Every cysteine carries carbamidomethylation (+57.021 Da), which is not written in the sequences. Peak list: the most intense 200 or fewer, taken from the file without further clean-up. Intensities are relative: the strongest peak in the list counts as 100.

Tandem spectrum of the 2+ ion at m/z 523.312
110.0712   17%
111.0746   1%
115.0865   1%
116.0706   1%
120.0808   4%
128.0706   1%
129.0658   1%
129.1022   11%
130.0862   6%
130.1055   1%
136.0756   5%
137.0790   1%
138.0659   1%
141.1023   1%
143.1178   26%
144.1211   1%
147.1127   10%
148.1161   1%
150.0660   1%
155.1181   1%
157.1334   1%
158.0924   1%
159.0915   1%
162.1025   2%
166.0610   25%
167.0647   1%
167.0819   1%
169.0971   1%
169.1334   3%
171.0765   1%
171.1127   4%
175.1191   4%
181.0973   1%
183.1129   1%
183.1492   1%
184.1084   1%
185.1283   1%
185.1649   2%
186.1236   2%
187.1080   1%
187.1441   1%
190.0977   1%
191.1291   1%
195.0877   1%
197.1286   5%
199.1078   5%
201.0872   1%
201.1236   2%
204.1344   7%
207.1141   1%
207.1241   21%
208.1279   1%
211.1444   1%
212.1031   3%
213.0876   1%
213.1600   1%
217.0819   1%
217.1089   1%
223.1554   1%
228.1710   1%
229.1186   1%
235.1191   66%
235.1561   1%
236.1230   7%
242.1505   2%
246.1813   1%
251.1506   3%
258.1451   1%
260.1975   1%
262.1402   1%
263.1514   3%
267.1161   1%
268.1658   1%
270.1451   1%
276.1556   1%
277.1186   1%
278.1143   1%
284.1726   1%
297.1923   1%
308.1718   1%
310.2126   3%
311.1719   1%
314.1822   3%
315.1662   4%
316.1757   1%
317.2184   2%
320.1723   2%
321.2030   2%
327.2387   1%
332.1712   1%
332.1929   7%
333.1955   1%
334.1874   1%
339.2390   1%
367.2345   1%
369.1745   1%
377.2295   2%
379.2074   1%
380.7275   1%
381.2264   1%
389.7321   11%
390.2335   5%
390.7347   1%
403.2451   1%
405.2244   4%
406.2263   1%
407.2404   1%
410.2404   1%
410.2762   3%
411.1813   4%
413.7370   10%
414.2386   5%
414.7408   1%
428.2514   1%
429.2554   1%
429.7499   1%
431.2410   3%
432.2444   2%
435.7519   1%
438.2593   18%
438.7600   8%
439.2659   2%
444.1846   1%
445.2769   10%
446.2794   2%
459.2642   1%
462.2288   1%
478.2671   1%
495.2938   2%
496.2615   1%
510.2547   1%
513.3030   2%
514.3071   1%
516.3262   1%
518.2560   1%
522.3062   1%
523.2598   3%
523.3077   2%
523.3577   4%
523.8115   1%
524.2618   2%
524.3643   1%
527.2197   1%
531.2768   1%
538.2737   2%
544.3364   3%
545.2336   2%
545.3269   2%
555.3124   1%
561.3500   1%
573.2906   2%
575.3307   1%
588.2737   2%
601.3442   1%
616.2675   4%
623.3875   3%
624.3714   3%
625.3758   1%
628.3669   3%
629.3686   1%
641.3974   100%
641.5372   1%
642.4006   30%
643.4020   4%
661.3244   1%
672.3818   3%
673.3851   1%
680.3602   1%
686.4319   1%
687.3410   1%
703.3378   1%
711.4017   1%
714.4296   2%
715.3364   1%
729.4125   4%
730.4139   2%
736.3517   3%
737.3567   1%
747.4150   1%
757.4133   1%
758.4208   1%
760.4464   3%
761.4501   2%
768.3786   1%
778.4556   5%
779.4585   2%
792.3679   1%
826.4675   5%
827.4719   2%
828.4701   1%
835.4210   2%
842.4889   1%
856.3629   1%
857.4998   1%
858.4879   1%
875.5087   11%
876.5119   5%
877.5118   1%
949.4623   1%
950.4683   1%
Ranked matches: {"GIPHPVLQGK": "99%"}
Matched intensity: 69%
Cleavages seen: 7 of 9
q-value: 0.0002
Protein: Ornithine carbamoyltransferase (argF, A0A857DND0)
Cleavage: one end was not made by the enzyme
Fragment matches: y1 = 147.1127 | y2 = 204.1344 | y3 = 332.1929 | y4 = 445.2769 | y6 = 641.3974 | y6 2+ = 321.2030 | y7 = 778.4556 | y7 2+ = 389.7321 | y8 = 875.5087 | y8 2+ = 438.2593 | b2 = 171.1127 | b3 = 268.1658 | b4 = 405.2244 | b6 = 601.3442 | b7 = 714.4296 | b8 = 842.4889 | y1-H2O = 129.1022 | y1-NH3 = 130.0862 | y2-H2O = 186.1236 | y2-NH3 = 187.1080 | y3-H2O = 314.1822 | y3-NH3 = 315.1662 | y4-NH3 = 428.2514 | y6-NH3 = 624.3714 | y8-NH3 = 858.4879 | y8-NH3 2+ = 429.7499 | a2 = 143.1178 | a4 = 377.2295 | a7 = 686.4319 | prec 2+ = 523.3077 | int. PV-CO = 169.1334 | int. IP-CO = 183.1492 | int. VL-CO = 185.1649 | int. PV = 197.1286 | int. PH-CO = 207.1241 | int. IP = 211.1444 | int. VL = 213.1600 | int. PH = 235.1191 | int. LQ = 242.1505 | int. PVL = 310.2126 | int. PHP = 332.1712 | int. HPV = 334.1874 | int. PHPV = 431.2410 | int. PVLQG = 495.2938 | int. PHPVLQ = 672.3818 | Imm-H = 110.0712 | Imm-H isotope = 111.0746 | y1-H2O isotope = 130.1055 | a2 isotope = 144.1211 | y1 isotope = 148.1161 | int. PH-CO isotope = 208.1279 | int. PH isotope = 236.1230 | y3 isotope = 333.1955 | y7 2+ isotope = 390.2335 | y7 2+ 2nd isotope = 390.7347 | b4 isotope = 406.2263 | int. PHPV isotope = 432.2444 | y8 2+ isotope = 438.7600 | y8 2+ 2nd isotope = 439.2659 | y4 isotope = 446.2794 | prec 2+ isotope = 523.8115 | y6-NH3 isotope = 625.3758 | y6 isotope = 642.4006 | y6 2nd isotope = 643.4020 | int. PHPVLQ isotope = 673.3851 | y7 isotope = 779.4585 | y8 isotope = 876.5119 | y8 2nd isotope = 877.5118

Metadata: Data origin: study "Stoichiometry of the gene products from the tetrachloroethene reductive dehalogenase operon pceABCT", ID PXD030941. Biological source: Dehalobacter restrictus. Proteolysis was carried out with trypsin. Spectra from Orbitrap Exploris 480, fragmentation method HCD.